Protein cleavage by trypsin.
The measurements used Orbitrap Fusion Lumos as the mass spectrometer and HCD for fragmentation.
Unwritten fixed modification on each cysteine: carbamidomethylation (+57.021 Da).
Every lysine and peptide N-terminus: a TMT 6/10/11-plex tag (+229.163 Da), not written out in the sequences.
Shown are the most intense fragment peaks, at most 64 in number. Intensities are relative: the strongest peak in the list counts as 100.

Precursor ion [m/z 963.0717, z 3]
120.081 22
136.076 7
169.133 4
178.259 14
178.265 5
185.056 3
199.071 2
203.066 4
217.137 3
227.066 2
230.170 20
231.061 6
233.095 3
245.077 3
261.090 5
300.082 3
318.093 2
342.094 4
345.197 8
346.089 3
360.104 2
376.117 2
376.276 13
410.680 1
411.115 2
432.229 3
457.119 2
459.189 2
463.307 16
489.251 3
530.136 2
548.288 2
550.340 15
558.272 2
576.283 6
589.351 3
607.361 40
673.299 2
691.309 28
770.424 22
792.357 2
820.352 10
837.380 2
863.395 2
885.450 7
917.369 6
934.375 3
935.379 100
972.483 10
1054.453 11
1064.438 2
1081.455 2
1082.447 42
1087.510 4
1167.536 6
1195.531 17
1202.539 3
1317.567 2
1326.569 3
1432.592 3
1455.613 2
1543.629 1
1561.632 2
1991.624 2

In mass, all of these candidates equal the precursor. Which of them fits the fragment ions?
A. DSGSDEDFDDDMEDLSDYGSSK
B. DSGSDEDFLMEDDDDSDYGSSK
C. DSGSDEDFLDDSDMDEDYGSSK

B.

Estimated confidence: firm, 99%
Peak labels: 120.081 is imm(F), 136.076 is imm(Y), 185.056 is int(SD-H2O), 203.066 is int(SD), 227.066 is int(DE-H2O), 230.170 is tag ion, 231.061 is int(DD), 233.095 is int(ME-CO), 245.077 is int(DE), 261.090 is int(ME), 300.082 is int(DDS-H2O), 318.093 is int(DDS), 342.094 is int(DED-H2O), 345.197 is b1, 346.089 is int(DDD), 360.104 is int(DED), 376.117 is int(MED), 376.276 is y1, 432.229 is b2, 463.307 is y2, 489.251 is b3, 548.288 is a4, 550.340 is y3, 558.272 is b4-H2O, 576.283 is b4, 589.351 is y4-H2O, 607.361 is y4, 673.299 is b5-H2O, 691.309 is b5, 770.424 is y5, 792.357 is a6, 820.352 is b6, 885.450 is y6, 917.369 is b7-H2O, 935.379 is b7, 972.483 is y7, 1054.453 is a8, 1064.438 is b8-H2O, 1082.447 is b8, 1087.510 is y8, 1167.536 is a9, 1195.531 is b9, 1202.539 is y9, 1317.567 is y10, 1326.569 is b10, 1432.592 is y11, 1455.613 is b11, 1543.629 is y12-H2O, 1561.632 is y12